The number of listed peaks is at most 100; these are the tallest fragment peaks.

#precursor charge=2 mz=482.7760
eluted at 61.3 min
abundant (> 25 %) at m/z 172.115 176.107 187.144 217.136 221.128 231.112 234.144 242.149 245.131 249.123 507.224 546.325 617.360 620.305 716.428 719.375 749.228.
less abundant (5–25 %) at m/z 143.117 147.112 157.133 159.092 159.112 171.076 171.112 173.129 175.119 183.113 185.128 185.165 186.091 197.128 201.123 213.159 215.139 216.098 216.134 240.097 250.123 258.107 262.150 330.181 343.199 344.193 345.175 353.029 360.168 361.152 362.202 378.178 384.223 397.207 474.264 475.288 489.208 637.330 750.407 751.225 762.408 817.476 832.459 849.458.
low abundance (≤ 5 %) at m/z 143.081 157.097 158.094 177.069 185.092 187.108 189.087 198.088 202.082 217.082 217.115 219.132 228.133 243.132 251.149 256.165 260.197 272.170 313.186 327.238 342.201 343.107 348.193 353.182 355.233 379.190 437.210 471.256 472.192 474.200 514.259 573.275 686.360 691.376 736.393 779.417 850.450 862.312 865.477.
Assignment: FTVAALQSK
Certainty: near certain, 99%
Formula: C44H73N11O13
Precursor mass error: -1.5 ppm
Share of listed intensity explained: 38%
Source protein: Similar to chromosome 13 open reading frame 7 (Predicted) (Obi1, A6HUB2)
Position in protein: 217-225
Neutral mass: 963.537 Da
Order not fixed by the main ion series: none
Interpreted peaks:
mz,ion
617.360,y(6)
716.428,y(7)
221.128,a(2)
231.112,b(2)-H2O
546.325,y(5)
234.144,y(2)
249.123,b(2)
242.149,internal VAA
345.175,y(3)-NH3
475.288,y(4)
344.193,y(3)-H2O
147.112,y(1)
817.476,y(8)
362.202,y(3)
330.181,b(3)-H2O
384.223,internal AALQ
474.264,parent-NH3^2
216.134,y(2)-H2O
343.199,internal TVAA
256.165,internal AAL
313.186,internal ALQ
355.233,internal VAAL
217.115,y(2)-NH3
348.193,b(3)

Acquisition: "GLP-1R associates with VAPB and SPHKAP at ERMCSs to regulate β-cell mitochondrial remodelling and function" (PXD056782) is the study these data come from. Organism of origin: Rattus norvegicus. Peptides were produced with trypsin as the protease. Instrument: Q Exactive (fragmentation by HCD).